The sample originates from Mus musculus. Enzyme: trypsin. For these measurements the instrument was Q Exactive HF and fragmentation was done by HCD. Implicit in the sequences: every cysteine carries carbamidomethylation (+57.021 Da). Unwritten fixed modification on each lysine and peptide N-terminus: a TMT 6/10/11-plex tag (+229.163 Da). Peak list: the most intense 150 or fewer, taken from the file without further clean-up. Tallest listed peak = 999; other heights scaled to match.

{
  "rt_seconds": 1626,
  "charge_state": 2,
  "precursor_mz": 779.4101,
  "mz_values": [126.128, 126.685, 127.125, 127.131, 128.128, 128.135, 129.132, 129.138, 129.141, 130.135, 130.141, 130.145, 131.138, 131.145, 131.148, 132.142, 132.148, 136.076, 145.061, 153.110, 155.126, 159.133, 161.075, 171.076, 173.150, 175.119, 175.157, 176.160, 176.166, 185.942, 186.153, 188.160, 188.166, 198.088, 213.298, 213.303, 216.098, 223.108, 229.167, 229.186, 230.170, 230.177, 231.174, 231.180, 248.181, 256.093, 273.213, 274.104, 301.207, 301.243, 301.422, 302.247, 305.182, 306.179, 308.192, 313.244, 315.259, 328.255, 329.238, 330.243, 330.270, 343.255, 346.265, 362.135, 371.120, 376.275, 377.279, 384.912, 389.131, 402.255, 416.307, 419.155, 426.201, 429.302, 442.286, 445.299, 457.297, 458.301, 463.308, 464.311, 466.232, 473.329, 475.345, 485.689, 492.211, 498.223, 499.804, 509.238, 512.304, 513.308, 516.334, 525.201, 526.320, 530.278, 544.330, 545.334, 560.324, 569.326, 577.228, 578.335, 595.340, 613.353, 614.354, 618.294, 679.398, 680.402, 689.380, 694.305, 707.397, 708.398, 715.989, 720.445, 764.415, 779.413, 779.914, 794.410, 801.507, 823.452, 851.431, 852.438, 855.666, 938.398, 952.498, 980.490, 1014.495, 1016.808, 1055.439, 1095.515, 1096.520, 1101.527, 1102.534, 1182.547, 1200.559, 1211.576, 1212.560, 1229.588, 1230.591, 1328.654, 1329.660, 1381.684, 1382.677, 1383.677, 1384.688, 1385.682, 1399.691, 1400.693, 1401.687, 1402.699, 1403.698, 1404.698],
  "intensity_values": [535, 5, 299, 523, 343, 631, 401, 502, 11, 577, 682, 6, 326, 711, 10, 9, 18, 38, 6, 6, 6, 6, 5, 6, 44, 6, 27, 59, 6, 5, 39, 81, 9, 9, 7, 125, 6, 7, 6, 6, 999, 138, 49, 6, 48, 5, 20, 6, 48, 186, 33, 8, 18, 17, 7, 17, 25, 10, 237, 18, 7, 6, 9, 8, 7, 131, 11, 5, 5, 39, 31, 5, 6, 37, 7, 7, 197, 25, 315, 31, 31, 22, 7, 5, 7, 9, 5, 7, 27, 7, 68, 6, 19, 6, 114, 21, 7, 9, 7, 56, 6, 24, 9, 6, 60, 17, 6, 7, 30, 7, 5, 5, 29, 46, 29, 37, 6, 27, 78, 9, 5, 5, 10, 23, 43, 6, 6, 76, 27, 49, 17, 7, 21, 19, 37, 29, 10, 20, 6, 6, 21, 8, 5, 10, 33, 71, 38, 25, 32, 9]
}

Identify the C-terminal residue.
Lysine, K.

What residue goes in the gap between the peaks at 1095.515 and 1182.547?
Difference 87.032, in line with serine (S) (residue mass 87.032).

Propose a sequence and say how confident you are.
- VQSYGSEDSK	0.99

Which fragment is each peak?
126.128 is reporter ion, 127.125 is reporter ion, 127.131 is reporter ion, 128.128 is reporter ion, 128.135 is reporter ion, 129.132 is reporter ion, 129.138 is reporter ion, 129.141 is reporter ion, 130.135 is reporter ion, 130.141 is reporter ion, 130.145 is reporter ion, 131.138 is reporter ion, 131.145 is reporter ion, 131.148 is reporter ion, 132.142 is reporter ion 13C, 132.148 is reporter ion 13C, 136.076 is Imm-Y, 145.061 is internal-GS, 198.088 is internal-QS-H2O, 216.098 is internal-QS, 230.170 is intact tag, 231.174 is intact tag 13C, 256.093 is internal-GSE-H2O, 274.104 is internal-GSE, 301.243 is a1, 302.247 is a1 13C, 329.238 is b1, 330.243 is b1 13C, 376.275 is y1, 377.279 is y1 13C, 389.131 is internal-GSED, 429.302 is a2, 445.299 is y2-H2O, 457.297 is b2, 458.301 is b2 13C, 463.308 is y2, 464.311 is y2 13C, 516.334 is a3, 526.320 is b3-H2O, 544.330 is b3, 545.334 is b3 13C, 560.324 is y3-H2O, 578.335 is y3, 679.398 is a4, 680.402 is a4 13C, 689.380 is b4-H2O, 707.397 is b4, 708.398 is b4 13C, 764.415 is b5, 779.413 is precursor++, 779.914 is precursor++ 13C, 794.410 is y5, 952.498 is a7, 980.490 is b7, 1014.495 is y7, 1095.515 is b8, 1096.520 is b8 13C, 1101.527 is y8, 1102.534 is y8 13C, 1182.547 is b9, 1211.576 is y9-H2O, 1212.560 is y9-NH3, 1229.588 is y9, 1230.591 is y9 13C

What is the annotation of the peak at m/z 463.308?
The peak at m/z 463.308 is assigned to y2, which represents the last 2 residues (SK), charge 1+.

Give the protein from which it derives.
Zinc finger CCCH-type containing 12B (Zc3h12b, G3X9I7), residues 638 to 647.

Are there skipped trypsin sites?
None present.